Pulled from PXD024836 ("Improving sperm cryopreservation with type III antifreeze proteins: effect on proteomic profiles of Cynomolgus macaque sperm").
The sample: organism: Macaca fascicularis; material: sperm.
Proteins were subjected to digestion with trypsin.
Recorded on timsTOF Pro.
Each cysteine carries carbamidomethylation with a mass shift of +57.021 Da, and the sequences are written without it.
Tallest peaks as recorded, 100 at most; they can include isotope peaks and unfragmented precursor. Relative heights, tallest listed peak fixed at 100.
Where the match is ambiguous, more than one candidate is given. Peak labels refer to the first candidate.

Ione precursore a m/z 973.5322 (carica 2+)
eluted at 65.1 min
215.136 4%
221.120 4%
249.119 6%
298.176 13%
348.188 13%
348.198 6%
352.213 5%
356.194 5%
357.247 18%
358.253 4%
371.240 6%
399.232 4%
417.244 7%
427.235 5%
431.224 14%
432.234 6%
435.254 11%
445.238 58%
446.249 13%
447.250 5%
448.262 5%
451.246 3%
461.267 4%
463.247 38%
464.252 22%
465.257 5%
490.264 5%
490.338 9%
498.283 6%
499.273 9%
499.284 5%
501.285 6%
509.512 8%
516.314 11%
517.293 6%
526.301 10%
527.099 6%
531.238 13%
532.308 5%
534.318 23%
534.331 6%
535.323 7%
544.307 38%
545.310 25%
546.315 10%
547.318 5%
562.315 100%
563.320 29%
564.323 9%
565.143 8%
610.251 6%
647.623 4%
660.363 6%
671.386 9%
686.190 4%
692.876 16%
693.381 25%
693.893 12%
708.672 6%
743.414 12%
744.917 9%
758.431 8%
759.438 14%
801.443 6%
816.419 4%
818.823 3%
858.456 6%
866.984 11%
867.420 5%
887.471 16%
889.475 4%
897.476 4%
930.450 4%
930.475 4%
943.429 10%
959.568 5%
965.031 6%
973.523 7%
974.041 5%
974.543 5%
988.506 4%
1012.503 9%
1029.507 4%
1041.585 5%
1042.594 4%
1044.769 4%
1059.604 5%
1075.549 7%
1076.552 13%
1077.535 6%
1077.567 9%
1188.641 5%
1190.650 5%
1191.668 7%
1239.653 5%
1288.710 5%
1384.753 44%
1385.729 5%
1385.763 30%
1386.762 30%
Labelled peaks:
  357.247 y3
  887.471 y8
  988.506 y9
  1075.549 y10
  1188.641 y11
  1384.753 y13
  692.876 y13^2
  215.136 b2
  463.247 b4
  562.315 b5
  758.431 b7
  1059.604 b10
  298.176 b3-H2O
  445.238 b4-H2O
  544.307 b5-H2O
  1041.585 b10-H2O
  435.254 a4
  534.318 a5
  965.031 prec-NH3^2
  249.119 TF internal
  348.188 TFV internal
  461.267 LTFV internal
  498.283 PVIST internal
  358.253 y3 iso1
  464.252 b4 iso1
  465.257 b4 iso2
  535.323 a5 iso1
  545.310 b5-H2O iso1
  546.315 b5-H2O iso2
  547.318 b5-H2O iso3
  563.320 b5 iso1
  564.323 b5 iso2
  693.381 y13^2 iso1
  1042.594 b10-H2O iso1
  1385.763 y13 iso1
  1386.762 y13 iso2
Possible peptides:
1) TLTFVPVISTSETNVPLK (fairly high, 90%)
Mods: none
Mass error: -14.0 ppm
Share of listed intensity explained: 60%
Termini: one end was not made by the enzyme
Stretches of unproven order: T1-L2, T3-F4, P6-V7, S11-V15, P16-K18